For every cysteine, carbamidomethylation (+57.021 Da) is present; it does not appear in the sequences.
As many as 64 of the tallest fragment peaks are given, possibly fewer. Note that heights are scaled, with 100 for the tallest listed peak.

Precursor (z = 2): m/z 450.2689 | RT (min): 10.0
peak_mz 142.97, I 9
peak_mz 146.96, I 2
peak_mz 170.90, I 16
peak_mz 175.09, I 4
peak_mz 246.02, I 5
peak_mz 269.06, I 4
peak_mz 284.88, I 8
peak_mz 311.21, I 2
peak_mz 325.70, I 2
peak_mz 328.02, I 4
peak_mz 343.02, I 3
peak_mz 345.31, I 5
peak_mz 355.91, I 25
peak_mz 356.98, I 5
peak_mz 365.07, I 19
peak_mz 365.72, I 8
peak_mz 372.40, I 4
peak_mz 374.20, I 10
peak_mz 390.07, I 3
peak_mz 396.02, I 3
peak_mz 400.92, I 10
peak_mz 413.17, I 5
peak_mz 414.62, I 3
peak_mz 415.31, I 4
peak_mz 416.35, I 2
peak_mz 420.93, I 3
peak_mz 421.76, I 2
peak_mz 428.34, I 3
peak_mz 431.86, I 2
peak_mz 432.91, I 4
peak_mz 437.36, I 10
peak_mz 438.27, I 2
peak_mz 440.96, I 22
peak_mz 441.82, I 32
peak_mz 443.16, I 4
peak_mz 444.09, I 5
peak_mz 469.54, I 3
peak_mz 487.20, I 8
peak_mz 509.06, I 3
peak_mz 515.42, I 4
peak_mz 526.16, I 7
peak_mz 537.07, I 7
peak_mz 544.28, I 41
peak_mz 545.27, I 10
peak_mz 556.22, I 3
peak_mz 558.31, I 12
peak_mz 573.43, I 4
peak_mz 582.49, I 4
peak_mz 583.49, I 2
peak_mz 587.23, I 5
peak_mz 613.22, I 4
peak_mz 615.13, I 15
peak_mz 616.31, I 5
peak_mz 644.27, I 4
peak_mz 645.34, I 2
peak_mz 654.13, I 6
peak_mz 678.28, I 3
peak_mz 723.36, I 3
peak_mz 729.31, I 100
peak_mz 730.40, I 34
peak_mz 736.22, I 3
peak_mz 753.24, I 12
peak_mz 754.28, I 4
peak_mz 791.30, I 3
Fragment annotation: 142.97 [a2], 146.96 [y1], 170.90 [b2], 246.02 [y2], 284.88 [b3], 355.91 [b4], 365.07 [y7++], 374.20 [y3], 396.02 [b5-NH3], 413.17 [b5], 440.96 [precursor-H2O++], 487.20 [y4], 509.06 [b6-NH3], 526.16 [b6], 544.28 [y5], 545.27 [y5 iso1], 615.13 [y6], 616.31 [y6 iso1], 654.13 [b7], 729.31 [y7], 730.40 [y7 iso1], 736.22 [b8-NH3], 753.24 [b8], 754.28 [b8 iso1]
Putative peptide: AVNAGLQVK
Confidence: 99%
Modifications: none
Monoisotopic mass: 898.5236 Da
Precursor error: -0.4 ppm
Matched intensity: 66%
Cleavages seen: 7 of 8
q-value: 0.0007
Precursor neutral mass: 898.523 Da
Order taken from the database: A1-V2

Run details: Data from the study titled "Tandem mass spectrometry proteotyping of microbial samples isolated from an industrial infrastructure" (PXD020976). Microbial isolates from water of two industrial radionuclide storage pools were cultured and identified by tandem mass spectrometry proteotyping (phylopeptidomics). Each isolate proteome was analysed to determine its taxonomy, with no experimental comparison between conditions. Proteins were proteolysed with trypsin. The measurements were made on LTQ Orbitrap. Fragments were measured at unit resolution, so match them within 0.5 m/z.